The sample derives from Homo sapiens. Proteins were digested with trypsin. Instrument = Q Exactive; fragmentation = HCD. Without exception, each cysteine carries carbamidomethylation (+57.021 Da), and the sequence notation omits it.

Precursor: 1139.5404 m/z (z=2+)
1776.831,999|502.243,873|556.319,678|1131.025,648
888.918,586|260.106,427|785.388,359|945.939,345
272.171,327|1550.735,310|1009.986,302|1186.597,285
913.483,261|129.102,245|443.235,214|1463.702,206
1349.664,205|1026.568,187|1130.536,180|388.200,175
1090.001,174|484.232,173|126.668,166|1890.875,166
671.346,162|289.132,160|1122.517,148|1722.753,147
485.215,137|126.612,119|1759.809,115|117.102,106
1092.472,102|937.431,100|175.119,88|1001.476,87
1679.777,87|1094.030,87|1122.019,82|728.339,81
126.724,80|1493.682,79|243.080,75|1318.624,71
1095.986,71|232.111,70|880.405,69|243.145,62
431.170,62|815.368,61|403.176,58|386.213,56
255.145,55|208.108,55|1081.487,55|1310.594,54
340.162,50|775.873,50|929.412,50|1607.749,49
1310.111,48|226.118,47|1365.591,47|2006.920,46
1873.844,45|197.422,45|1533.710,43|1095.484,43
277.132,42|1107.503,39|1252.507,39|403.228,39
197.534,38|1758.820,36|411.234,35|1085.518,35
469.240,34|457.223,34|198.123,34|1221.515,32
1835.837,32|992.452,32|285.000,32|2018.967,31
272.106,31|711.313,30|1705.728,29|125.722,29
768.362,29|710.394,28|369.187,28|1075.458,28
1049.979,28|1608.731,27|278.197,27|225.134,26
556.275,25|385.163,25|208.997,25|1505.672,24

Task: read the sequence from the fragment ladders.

Precursor: m/z 1139.5404; charge: 2+; neutral mass: 2277.066 Da.

Take water plus a proton (19.018) as the start and read the y series from the C-terminus:
y1 175.119: +156.101 = R
y2 272.171: +97.052 = P
y3 386.213: +114.042 = N
y4 443.235: +57.022 = G
y5 556.319: +113.084 = L/I
y6 671.346: +115.027 = D
y7 785.388: +114.042 = N
y8 913.483: +128.095 = K
y9 1026.568: +113.085 = L/I
y10 1186.597: +160.029 = C(+57.02)
y11 1349.664: +163.067 = Y
y12 1463.702: +114.038 = N
y13 1550.735: +87.033 = S
y14 1679.777: +129.042 = E
y15 1776.831: +97.054 = P
y16 1890.875: +114.044 = N
y17 2018.967: +128.092 = K
Between the last y ion and the whole peptide (MH+): 259.11 = a gap that fits C(+57.02) + V, or M + Q (order open)

b ladder (N-terminus first), start = proton (1.007):
b2 260.106: +259.099 = a gap that fits C(+57.02) + V, or M + Q (order open)
b3 388.200: +128.094 = K
b4 502.243: +114.043 = N
b6 728.339: +226.096 = a gap that fits E + P (order open)
b7 815.368: +87.029 = S
b8 929.412: +114.044 = N
b9 1092.472: +163.060 = Y
b10 1252.507: +160.035 = C(+57.02)
b11 1365.591: +113.084 = L/I
b12 1493.682: +128.091 = K
b14 1722.753: +229.071 = a gap that fits D + N (order open)
b15 1835.837: +113.084 = L/I

Combined: [259.099 Da]KNPESNYCLKNDLGNPR. These steps give only the mass of each gap. Mass does not tell L from I, so L stands for either.

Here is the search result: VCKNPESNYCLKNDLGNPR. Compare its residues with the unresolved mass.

259.099 Da is VC[Carbamidomethyl], whose residues add up to 259.099.
Calculated mass 2277.063 Da; observed 2277.066 Da.

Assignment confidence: secure
Identified fragments: 175.119 is y1, 272.171 is y2, 386.213 is y3, 443.235 is y4, 556.319 is y5, 671.346 is y6, 785.388 is y7, 913.483 is y8, 1026.568 is y9, 1186.597 is y10, 1349.664 is y11, 1463.702 is y12, 1550.735 is y13, 775.873 is y13^2+, 1679.777 is y14, 1776.831 is y15, 888.918 is y15^2+, 1890.875 is y16, 945.939 is y16^2+, 2018.967 is y17, 1009.986 is y17^2+, 1090.001 is y18^2+, 260.106 is b2, 388.200 is b3, 502.243 is b4, 728.339 is b6, 815.368 is b7, 929.412 is b8, 1092.472 is b9, 1252.507 is b10, 1365.591 is b11, 1493.682 is b12, 1722.753 is b14, 1835.837 is b15, 255.145 is y2-NH3, 369.187 is y3-NH3, 768.362 is y7-NH3, 1533.710 is y13-NH3, 1758.820 is y15-H2O, 1759.809 is y15-NH3, 880.405 is y15-NH3^2+, 1873.844 is y16-NH3, 937.431 is y16-NH3^2+, 1001.476 is y17-NH3^2+, 1081.487 is y18-NH3^2+, 484.232 is b4-H2O, 485.215 is b4-NH3, 711.313 is b6-NH3, 1075.458 is b9-NH3, 1705.728 is b14-NH3, 232.111 is a2, 1130.536 is parent-H2O^2+, 1131.025 is parent-NH3^2+, 243.145 is internal KN, 289.132 is internal CK, 403.176 is internal CKN, 469.240 is internal KNPE